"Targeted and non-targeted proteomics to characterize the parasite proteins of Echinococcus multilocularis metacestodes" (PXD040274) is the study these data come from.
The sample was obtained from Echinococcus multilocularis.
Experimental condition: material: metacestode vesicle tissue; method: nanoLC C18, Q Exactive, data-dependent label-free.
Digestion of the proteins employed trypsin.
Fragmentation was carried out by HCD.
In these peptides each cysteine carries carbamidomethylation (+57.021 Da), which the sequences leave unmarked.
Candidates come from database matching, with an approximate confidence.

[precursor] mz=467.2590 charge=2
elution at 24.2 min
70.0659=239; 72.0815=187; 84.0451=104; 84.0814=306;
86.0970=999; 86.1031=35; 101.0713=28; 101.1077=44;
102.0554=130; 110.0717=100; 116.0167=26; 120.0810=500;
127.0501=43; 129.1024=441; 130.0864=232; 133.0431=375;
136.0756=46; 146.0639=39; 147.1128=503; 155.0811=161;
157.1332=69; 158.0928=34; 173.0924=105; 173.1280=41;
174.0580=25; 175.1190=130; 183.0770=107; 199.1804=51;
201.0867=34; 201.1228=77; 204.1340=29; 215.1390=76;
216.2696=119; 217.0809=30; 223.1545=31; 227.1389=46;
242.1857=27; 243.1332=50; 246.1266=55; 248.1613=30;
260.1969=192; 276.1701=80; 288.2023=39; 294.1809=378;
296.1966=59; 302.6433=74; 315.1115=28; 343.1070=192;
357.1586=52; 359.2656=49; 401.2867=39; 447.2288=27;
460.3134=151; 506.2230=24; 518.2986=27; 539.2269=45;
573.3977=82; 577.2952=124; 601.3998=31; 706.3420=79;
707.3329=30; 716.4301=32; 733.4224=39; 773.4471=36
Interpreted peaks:
147.1128	y1 +K
260.1969	y2 +L
359.2656	y3 +V
460.3134	y4 +T
573.3977	y5 +L
733.4224	y6 +C
201.0867	b2 +EA
129.1024	y1-H2O
130.0864	y1-NH3
242.1857	y2-H2O
183.0770	b2-H2O
343.1070	b3-H2O
102.0554	a1
173.0924	a2
72.0815	Imm-V
84.0451	Imm-E-H2O
84.0814	Imm-K-NH3
86.0970	Imm-L/I
101.1077	Imm-K
133.0431	Imm-C(cam)
Ranked matches: {"EACLTVLK": "99%"}
Mods: only the fixed ones; Chemical formula: C40H72N10O13S; Share of listed intensity explained: 56%; Protein match: long-chain-fatty-acid--CoA ligase (EmuJ_000445600, A0A068XYB0); Protein positions: 644-651; Taxon: Echinococcus multilocularis; Order taken from the database: E1-A2